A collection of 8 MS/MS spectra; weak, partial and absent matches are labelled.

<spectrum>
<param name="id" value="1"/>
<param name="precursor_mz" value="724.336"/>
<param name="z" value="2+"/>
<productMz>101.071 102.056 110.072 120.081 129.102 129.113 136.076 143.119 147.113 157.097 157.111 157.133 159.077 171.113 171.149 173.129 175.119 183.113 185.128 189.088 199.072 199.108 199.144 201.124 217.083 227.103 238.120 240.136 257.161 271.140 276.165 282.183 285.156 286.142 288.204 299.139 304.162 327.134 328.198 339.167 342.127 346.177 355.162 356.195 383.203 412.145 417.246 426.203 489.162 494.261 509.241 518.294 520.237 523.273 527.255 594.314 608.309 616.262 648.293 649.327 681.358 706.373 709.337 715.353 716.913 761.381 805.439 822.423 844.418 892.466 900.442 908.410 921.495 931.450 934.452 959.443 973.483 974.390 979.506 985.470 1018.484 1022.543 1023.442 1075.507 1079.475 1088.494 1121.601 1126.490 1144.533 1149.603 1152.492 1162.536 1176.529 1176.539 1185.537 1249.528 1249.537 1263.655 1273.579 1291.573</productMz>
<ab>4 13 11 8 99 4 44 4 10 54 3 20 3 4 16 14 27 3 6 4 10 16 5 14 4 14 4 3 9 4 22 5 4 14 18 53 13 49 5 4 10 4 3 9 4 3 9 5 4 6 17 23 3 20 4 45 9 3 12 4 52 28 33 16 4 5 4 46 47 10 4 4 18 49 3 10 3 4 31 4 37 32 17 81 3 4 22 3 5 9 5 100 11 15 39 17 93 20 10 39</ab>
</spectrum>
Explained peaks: 1249.537 y10, 844.418 y7-CH4SO, 1185.537 y10-CH4SO, 175.119 y1, 1023.442 y8, 171.149 a2, 102.056 E immonium, 304.162 y2, 648.293 y5, 959.443 y8-CH4SO, 1144.533 b10, 199.144 b2, 761.381 y6, 1152.492 y9, 129.113 R immonium, 1088.494 y9-CH4SO, 908.410 y7, 101.071 Q immonium, 616.262 y10-H2O 2+, 157.111 y1-H2O, 520.237 y4
Plausible peptides:
  VVPEDM[+15.9949]LQTDT[+27.9949]R, speculative
  VVPEDM[+15.9949]LQT[+27.9949]DTR, speculative
Too few site-determining ions to place the modification firmly.

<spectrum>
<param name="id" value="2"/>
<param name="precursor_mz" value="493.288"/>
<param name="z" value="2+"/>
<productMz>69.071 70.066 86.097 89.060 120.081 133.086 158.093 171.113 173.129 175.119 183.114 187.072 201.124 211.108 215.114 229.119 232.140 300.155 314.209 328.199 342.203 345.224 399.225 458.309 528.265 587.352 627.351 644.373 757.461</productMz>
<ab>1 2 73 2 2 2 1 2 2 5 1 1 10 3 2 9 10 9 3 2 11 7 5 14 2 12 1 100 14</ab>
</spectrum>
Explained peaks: 644.373 y6, 86.097 L/I immonium, 757.461 y7, 458.309 y4, 587.352 y5, 342.203 b3, 232.140 y2, 201.124 a2, 300.155 int(IGE), 229.119 b2, 345.224 y3, 399.225 b4, 175.119 y1, 314.209 a3, 211.108 b2-H2O, 328.199 y3-NH3, 171.113 int(IG), 215.114 y2-NH3, 528.265 b5, 627.351 y6-NH3, 187.072 int(GE), 158.093 y1-NH3
Plausible peptides:
  [+27.9949]-SIIGELLGR, good
Monoisotopic mass: 984.5604 Da
Species: Sordaria macrospora
Order not shown by the fragments: S1-I2

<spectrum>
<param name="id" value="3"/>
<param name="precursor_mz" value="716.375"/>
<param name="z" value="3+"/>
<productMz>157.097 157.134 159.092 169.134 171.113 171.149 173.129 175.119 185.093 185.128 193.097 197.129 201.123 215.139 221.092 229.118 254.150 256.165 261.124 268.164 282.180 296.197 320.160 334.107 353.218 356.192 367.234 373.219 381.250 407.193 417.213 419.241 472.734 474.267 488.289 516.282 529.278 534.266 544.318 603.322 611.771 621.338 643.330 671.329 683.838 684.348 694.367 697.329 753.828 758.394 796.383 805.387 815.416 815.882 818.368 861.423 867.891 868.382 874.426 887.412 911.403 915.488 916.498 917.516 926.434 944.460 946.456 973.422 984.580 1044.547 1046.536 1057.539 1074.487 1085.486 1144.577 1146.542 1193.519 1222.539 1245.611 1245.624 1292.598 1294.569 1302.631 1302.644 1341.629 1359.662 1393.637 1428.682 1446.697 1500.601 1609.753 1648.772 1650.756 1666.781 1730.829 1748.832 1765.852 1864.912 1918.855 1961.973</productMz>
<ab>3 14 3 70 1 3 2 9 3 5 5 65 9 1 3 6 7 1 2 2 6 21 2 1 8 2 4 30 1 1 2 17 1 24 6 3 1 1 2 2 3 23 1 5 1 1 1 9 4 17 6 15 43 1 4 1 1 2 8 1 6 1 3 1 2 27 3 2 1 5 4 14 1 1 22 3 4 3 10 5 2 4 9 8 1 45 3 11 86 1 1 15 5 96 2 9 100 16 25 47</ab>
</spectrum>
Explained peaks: 1765.852 y17, 1666.781 y16, 1446.697 y14, 169.134 int(PV-CO), 197.129 int(PV), 1961.973 y19, 1359.662 y13, 815.416 y7, 373.219 y3, 944.460 y8, 474.267 y4, 621.338 y5, 1144.577 y10, 296.197 int(PVV), 758.394 y6, 1864.912 y18, 805.387 y15 2+, 1648.772 y16-H2O, 157.134 a2, 1057.539 y9, 1428.682 y14-H2O, 201.123 int(SL), 175.119 y1, 1748.832 y17-NH3, 874.426 y17-H2O 2+, 1302.644 y12, 353.218 int(PVVG), 282.180 b3, 796.383 y15-H2O 2+, 185.128 b2, 193.097 int(GY-CO), 1245.624 y11, 671.329 y13-H2O 2+, 516.282 int(PVVGY), 221.092 int(GY), 157.097 int(VG), 356.192 y3-NH3, 603.322 y5-H2O, 320.160 int(VGY), 173.129 int(SL-CO), 256.165 int(VVG), 529.278 y9 2+, 381.250 b4, 1609.753 y15, 472.734 y8 2+, 407.193 int(VGYS)
Plausible peptides:
  AIPVVGYSGGTSLEGHFTPTR isolated at M+1, good
Monoisotopic mass: 2145.0855 Da
Species: Sordaria macrospora
Order not shown by the fragments: A1-I2, P19-T20

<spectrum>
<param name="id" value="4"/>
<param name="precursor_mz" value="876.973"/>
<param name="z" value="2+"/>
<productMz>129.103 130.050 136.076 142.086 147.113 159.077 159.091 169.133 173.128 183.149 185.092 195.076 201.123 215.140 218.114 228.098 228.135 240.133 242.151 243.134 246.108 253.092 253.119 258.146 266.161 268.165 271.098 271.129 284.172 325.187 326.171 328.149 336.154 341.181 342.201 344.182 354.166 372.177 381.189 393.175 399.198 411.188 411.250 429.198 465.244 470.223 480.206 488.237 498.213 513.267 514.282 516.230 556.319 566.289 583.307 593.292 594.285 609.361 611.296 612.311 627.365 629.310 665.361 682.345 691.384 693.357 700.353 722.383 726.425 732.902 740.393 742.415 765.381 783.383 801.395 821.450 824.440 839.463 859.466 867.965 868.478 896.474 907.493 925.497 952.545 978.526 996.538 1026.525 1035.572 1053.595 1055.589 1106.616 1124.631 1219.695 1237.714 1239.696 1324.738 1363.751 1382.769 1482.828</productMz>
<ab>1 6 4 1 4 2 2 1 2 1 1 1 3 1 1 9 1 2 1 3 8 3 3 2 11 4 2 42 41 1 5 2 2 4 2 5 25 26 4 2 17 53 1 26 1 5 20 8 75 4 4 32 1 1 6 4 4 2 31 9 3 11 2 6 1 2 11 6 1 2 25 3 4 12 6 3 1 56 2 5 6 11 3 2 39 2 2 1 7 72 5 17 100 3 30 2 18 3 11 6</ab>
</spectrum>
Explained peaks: 1124.631 y10, 1053.595 y9, 839.463 y7, 411.188 b4-H2O, 271.129 b2, 284.172 y2, 952.545 y8, 516.230 b5, 1237.714 y11, 429.198 b4, 372.177 b3, 740.393 y6, 354.166 b3-H2O, 1324.738 y12, 399.198 y3, 1106.616 y10-H2O, 783.383 b8-H2O, 896.474 b9-H2O, 266.161 y2-H2O, 700.353 b7, 629.310 b6, 228.098 int(TGS-H2O), 488.237 a5, 246.108 int(TGS), 682.345 b7-H2O, 801.395 b8, 1482.828 y14, 722.383 y6-H2O, 867.965 precursor-H2O 2+, 344.182 a3, 381.189 y3-H2O, 147.113 y1, 243.134 a2, 1219.695 y11-H2O, 201.123 int(SL), 1363.751 y13-H2O, 253.092 int(DH), 253.119 b2-H2O, 821.450 y7-H2O, 240.133 int(GSL-H2O), 173.128 int(SL-CO), 159.077 int(TG), 258.146 int(GSL), 732.902 y14-H2O 2+, 342.201 int(IVE), 691.384 y13 2+, 215.140 int(TI), 129.103 y1-H2O, 142.086 b1, 465.244 int(IVDH)
Plausible peptides:
  [+27.9949]-LETGSLATIVEIVDHK, good
Monoisotopic mass: 1751.9305 Da
Species: Sordaria macrospora
Order not shown by the fragments: E11-V13

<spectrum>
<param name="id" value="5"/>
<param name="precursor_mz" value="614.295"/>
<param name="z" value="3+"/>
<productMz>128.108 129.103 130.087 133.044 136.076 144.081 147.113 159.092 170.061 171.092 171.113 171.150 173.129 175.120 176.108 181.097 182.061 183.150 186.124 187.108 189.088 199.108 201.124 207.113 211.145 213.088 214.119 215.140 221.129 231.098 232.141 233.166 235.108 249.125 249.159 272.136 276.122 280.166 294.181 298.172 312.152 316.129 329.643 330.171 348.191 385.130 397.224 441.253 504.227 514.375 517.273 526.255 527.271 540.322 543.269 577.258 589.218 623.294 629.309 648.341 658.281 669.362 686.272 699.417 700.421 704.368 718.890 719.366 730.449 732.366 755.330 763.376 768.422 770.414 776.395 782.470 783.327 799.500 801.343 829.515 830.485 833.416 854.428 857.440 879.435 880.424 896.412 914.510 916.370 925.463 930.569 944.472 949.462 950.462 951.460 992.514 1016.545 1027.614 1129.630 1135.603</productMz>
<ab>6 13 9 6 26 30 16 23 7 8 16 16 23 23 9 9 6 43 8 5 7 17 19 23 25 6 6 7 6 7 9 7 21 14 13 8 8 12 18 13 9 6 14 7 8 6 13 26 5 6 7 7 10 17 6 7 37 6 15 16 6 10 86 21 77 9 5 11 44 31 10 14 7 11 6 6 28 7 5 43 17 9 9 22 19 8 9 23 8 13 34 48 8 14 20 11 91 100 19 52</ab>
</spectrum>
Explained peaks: 686.272 b6, 944.472 y8, 589.218 b5, 783.327 b7, 441.253 y3, 857.440 y7, 294.181 y2, 540.322 y4, 147.113 y1, 129.103 y1-H2O, 770.414 y6, 719.366 y13-H2O 2+, 755.330 a7, 669.362 y5, 896.412 b8, 130.087 y1-NH3, 577.258 b11-H2O 2+, 221.129 y3 2+, 133.044 a1, 385.130 b3, 658.281 a6
Plausible peptides:
  C[+57.0215]SHFGPPLSSTEVFFK isolated at M+1, firm
Monoisotopic mass: 1838.8662 Da
Species: Sordaria macrospora
Order not shown by the fragments: C1-H3, F4-G5

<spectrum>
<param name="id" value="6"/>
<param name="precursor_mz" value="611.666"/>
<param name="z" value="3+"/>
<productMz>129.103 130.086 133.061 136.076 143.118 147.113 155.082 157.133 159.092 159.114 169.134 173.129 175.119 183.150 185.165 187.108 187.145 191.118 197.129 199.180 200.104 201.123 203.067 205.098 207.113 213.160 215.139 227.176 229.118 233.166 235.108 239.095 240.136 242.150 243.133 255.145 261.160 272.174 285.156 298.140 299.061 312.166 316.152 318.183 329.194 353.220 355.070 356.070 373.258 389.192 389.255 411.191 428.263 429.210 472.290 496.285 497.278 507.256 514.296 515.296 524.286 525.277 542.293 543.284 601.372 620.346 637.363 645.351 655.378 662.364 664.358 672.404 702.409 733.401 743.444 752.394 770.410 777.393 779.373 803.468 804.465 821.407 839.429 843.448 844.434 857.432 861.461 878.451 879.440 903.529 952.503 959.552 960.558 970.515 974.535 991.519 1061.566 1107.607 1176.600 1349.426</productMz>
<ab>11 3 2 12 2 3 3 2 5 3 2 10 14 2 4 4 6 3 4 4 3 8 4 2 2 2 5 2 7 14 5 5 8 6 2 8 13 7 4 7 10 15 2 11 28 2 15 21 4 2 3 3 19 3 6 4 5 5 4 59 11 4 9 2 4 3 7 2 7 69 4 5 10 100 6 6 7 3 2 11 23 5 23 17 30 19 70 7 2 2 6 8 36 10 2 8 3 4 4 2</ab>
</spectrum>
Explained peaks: 733.401 y7, 861.461 y8, 662.364 y6, 515.296 y5, 844.434 y8-NH3, 329.194 y3, 839.429 b8-H2O, 428.263 y4, 857.432 b8, 843.448 y8-H2O, 312.166 y3-NH3, 175.119 y1, 524.286 b5-H2O, 970.515 b9, 173.129 int(SL-CO), 542.293 b5, 201.123 int(SL), 255.145 y2-NH3, 240.136 b2-H2O, 655.378 b6, 637.363 b6-H2O, 229.118 int(LD), 272.174 y2, 770.410 b7, 298.140 b3-NH3, 752.394 b7-H2O, 952.503 b9-H2O, 242.150 int(LQ), 497.278 y5-H2O, 235.108 int(FS), 285.156 int(GNI), 203.067 int(DS), 525.277 b5-NH3, 514.296 a5, 199.180 int(IL-CO), 187.108 int(SV), 1176.600 y11, 200.104 int(QA), 1061.566 y10, 159.114 int(SV-CO), 155.082 int(GP), 429.210 b4, 974.535 y9, 227.176 int(IL), 645.351 y12 2+, 207.113 int(FS-CO), 316.152 int(LDS)
Plausible peptides:
  EKGNILDSLQAFSVGPR isolated at M+2, firm
Monoisotopic mass: 1829.9636 Da
Species: Sordaria macrospora
Order not shown by the fragments: E1-N4

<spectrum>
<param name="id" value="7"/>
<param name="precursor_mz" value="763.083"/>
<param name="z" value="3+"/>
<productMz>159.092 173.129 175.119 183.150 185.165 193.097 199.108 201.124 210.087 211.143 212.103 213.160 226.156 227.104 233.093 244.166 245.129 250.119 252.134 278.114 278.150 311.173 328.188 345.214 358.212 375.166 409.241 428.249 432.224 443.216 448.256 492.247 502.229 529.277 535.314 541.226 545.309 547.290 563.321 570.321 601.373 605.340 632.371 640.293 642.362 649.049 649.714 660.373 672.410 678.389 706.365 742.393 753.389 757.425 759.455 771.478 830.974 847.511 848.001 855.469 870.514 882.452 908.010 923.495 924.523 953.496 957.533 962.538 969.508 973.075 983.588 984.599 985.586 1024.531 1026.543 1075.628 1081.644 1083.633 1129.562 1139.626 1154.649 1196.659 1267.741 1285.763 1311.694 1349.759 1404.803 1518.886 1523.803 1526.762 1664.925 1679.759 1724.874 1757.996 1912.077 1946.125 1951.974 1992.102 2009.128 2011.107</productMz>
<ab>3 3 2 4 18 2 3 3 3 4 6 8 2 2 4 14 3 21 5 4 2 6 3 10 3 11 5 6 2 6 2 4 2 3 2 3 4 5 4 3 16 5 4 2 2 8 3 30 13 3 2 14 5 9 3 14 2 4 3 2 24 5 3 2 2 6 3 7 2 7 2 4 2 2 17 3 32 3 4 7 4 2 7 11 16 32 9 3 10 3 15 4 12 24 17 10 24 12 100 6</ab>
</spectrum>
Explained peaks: 2009.128 y19, 1349.759 y12, 1757.996 y16, 250.119 a2, 1026.543 y9, 1912.077 y18, 742.393 y6, 1992.102 y19-NH3, 1285.763 y12-CH4SO, 375.166 b3, 345.214 y3, 1139.626 y10, 962.538 y9-CH4SO, 428.249 y4-CH4SO, 409.241 int(PPTI), 547.290 int(PPGPPT), 605.340 y5, 252.134 int(PPG), 492.247 y4, 278.114 b2, 183.150 int(IP-CO), 563.321 int(PGPPTI), 211.143 int(IP), 570.321 y10 2+, 1075.628 y10-CH4SO, 678.389 y6-CH4SO, 199.108 int(PT), 328.188 y3-NH3, 908.010 y17 2+, 830.974 y15 2+, 855.469 y7, 969.508 y8
Plausible peptides:
  NYPPGPPTIPILGNLHLM[+15.9949]PTK isolated at M+1, good
Monoisotopic mass: 2285.2242 Da
Species: Sordaria macrospora
Order not shown by the fragments: N1-Y2, P7-I9, P10-I11, P19-K21

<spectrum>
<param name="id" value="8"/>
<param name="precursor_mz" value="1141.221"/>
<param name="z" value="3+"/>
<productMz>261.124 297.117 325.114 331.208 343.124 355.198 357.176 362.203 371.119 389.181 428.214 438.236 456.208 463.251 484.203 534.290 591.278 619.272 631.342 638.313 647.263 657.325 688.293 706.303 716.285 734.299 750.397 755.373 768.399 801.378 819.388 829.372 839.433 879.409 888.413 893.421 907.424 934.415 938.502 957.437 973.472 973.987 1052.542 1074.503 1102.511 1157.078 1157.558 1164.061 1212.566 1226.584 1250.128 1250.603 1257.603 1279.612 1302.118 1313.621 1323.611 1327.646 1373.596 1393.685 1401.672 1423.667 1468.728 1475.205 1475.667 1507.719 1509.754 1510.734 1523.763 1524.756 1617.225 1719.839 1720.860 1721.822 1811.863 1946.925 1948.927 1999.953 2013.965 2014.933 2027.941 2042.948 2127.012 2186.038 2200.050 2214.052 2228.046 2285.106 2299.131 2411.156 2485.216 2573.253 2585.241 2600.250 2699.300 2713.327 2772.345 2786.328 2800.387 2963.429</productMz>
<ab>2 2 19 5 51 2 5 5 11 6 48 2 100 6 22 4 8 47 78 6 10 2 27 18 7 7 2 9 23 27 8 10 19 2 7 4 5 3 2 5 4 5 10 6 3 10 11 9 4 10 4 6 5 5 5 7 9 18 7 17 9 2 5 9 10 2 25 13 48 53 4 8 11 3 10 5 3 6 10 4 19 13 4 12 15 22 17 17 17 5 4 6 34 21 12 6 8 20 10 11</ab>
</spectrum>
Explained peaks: 456.208 b5-NH3, 631.342 y6, 343.124 b4-NH3, 619.272 b6-NH3, 1509.754 y14, 768.399 y7, 2214.052 y21, 2786.328 y27, 2027.941 y19, 839.433 y8, 706.303 b7-NH3, 1393.685 y27 2+, 2699.300 y26, 1811.863 y17, 1052.542 y10, 1157.078 y22 2+, 1475.205 y28 2+, 755.373 y14 2+, 819.388 b8-NH3, 1313.621 y12, 463.251 y4, 362.203 y3, 1212.566 y11, 534.290 y5, 2127.012 y20, 1250.128 y24 2+, 657.325 y12 2+, 938.502 y9, 750.397 y7-H2O
Plausible peptides:
  QSSGLYSLSSVVSVTS[+27.9949]SSQPVTC[+57.0215]NVAHPATNTK, speculative
  QSSGLYSLS[+27.9949]SVVSVTSSSQPVTC[+57.0215]NVAHPATNTK, speculative
  QSSGLYSLSSVVSVT[+27.9949]SSSQPVTC[+57.0215]NVAHPATNTK, speculative
Too few site-determining ions to place the modification firmly.

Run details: Taxonomy: Sordaria macrospora. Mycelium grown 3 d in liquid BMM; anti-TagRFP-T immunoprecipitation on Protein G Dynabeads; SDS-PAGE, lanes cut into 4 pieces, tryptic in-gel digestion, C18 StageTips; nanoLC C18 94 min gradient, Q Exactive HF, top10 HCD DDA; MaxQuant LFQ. Proteolysis: trypsin. The instrument was Q Exactive HF. Where isotope peaks gave a fragment's charge, it was converted to its singly charged m/z.